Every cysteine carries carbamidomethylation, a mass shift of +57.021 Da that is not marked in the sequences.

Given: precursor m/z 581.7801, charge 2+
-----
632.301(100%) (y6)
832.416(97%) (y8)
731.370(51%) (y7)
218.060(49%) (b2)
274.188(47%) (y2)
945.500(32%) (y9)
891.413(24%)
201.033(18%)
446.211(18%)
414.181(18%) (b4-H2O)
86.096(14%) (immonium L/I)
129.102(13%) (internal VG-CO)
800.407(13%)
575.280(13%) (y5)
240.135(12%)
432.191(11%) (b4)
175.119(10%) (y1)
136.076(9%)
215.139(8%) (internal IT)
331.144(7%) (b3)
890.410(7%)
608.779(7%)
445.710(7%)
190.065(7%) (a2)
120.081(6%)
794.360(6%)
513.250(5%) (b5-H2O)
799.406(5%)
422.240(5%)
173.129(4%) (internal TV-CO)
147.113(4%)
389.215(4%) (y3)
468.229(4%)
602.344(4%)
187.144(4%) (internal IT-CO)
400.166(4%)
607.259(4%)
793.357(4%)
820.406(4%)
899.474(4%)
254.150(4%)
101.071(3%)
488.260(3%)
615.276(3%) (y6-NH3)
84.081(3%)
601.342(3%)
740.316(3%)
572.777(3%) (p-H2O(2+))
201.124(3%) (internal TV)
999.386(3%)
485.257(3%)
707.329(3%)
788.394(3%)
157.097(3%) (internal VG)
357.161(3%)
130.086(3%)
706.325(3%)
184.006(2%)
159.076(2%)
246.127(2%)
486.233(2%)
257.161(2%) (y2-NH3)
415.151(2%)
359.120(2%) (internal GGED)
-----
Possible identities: {"GCITVGGEDVR": 0.99}
PTMs: only the fixed ones
Intensity explained: 70%
Cleavages seen: 8 of 10
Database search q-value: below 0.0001
Protein: ABC transporter B member 28 (KIW84_013051, A0A9D5GX69)
Organism: Pisum sativum
Observed mass: 1161.546 Da

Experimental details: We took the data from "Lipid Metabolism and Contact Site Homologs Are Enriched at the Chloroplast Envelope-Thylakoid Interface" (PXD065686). Sample organism: Lathyrus oleraceus. Sample details: material: chloroplast membrane fraction; extract: sucrose gradient membrane fraction, in-gel tryptic digest. The digest was prepared with trypsin. Instrument used: Orbitrap Eclipse.